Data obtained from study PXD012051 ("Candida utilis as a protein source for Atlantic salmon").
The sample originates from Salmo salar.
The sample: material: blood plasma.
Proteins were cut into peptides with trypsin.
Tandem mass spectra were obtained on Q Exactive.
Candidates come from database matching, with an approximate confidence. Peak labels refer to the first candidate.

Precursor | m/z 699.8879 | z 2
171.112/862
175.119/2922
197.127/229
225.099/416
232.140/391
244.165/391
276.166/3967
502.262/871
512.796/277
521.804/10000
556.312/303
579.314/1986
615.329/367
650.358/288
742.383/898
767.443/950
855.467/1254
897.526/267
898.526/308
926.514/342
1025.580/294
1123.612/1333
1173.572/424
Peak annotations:
y1 +R	175.119
y2 +T	276.166
y4 +PE	502.262
y9^2+	521.804
y10^2+ +N(+0.98)	579.314
y12^2+ +AA	650.358
b2 +VA	171.112
b11	1123.612
y6-NH3	742.383
y7-NH3	855.467
y9-NH3	1025.580
y9-H2O^2+	512.796
Sequence: VAAN(+0.98)AVITRPETR 99%
PTMs: deamidation on N4; Molecular formula: C59H103N19O20; Monoisotopic mass: 1397.7627 Da; Bonds covered: 7 of 12; Source protein: Serotransferrin (LOC106599563, A0A1S3R1U4); Observed mass: 1397.761 Da; Order not shown by the fragments: A5-R9, P10-E11